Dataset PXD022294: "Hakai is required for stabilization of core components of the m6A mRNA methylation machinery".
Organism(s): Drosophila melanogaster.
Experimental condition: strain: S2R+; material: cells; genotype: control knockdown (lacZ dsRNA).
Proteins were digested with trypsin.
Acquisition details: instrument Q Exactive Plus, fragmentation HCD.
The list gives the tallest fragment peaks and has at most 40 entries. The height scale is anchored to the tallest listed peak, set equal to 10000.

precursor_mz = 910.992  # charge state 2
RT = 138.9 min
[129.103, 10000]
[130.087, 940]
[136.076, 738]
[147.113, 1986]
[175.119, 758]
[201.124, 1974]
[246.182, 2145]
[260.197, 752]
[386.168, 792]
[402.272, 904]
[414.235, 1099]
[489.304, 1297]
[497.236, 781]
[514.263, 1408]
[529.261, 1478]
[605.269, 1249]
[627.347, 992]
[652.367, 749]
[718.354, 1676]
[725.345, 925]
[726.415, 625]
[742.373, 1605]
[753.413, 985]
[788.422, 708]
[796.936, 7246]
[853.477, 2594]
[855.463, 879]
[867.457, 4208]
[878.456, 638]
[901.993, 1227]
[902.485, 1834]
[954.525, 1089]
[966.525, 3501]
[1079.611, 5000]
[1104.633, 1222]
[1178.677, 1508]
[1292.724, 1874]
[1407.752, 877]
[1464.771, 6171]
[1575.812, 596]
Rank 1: DIKGDNVLVNTYSGVVK [99%]
Modifications: none
Chemical formula: C80H133N21O27
Calculated mass: 1819.9680 Da
Share of listed intensity explained: 87%
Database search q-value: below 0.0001
Observed mass: 1819.969 Da
Order not fixed by the main ion series: G14-V15
What each peak is:
mz,ion
147.113,y1
246.182,y2
402.272,y4
489.304,y5
652.367,y6
753.413,y7
867.457,y8
966.525,y9
1079.611,y10
1178.677,y11
1292.724,y12
1407.752,y13
1464.771,y14
796.936,y15^2
853.477,y16^2
414.235,b4
529.261,b5
742.373,b7
855.463,b8
954.525,b9
1575.812,b15
129.103,y1-H2O
130.087,y1-NH3
788.422,y15-NH3^2
725.345,b7-NH3
201.124,a2
901.993,parent-H2O^2
902.485,parent-NH3^2
386.168,int. GDNV
136.076,Imm-Y